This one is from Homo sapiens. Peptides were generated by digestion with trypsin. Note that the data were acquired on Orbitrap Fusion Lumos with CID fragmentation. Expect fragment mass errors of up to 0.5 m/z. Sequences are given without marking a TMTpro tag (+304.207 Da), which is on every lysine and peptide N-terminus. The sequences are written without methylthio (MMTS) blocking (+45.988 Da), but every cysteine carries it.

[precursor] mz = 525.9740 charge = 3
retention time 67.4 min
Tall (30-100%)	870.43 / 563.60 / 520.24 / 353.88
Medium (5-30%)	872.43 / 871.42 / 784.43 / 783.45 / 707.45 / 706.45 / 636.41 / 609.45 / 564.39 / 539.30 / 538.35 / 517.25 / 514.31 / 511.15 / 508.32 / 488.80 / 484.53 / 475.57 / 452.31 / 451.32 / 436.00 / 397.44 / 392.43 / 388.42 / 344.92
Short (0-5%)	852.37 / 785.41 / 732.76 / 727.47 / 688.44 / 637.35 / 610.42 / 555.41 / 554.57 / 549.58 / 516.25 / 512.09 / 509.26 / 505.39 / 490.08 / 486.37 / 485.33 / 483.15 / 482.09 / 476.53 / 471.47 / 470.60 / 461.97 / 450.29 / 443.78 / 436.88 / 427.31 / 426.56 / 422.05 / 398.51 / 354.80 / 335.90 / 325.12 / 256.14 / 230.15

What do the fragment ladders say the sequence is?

At charge 3+, a precursor m/z of 525.9740 gives a neutral mass of 1574.900 Da.

Series: y; read from: C-terminus; start: water plus a proton (19.018):
y1 451.32: +432.30 = K(+304.21)
y2 538.35: +87.03 = S
y3 609.45: +71.10 = A
y4 706.45: +97.00 = P
From the end of the y ladder to the whole peptide (MH+): 869.46 = an unread stretch

Series: b; read from: N-terminus; start: a proton (1.007):
b(n) 636.41: +635.40 = an unread stretch
b(n) 783.45: +147.04 = F
b(n) 870.43: +86.98 = S

Sequence with mass gaps: {635.40}FSPASK.

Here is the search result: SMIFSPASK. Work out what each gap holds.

635.40: [+304.2071]-SMI, 635.364 by calculation
Calculated mass 1574.899 Da; observed 1574.900 Da.

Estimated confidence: 0.99
What each peak is:
y4-H2O++ 344.92
y4++ 353.88
b4++ 392.43
y5++ 397.44
b5++ 436.00
y1+ 451.32
y1+ iso1 452.31
b6++ 484.53
y2+ 538.35
y2+ iso1 539.30
b8++ 563.60
y3+ 609.45
y3+ iso1 610.42
b3+ 636.41
b3+ iso1 637.35
y4-H2O+ 688.44
y4+ 706.45
y4+ iso1 707.45
b4+ 783.45
b4+ iso1 784.43
b5+ 870.43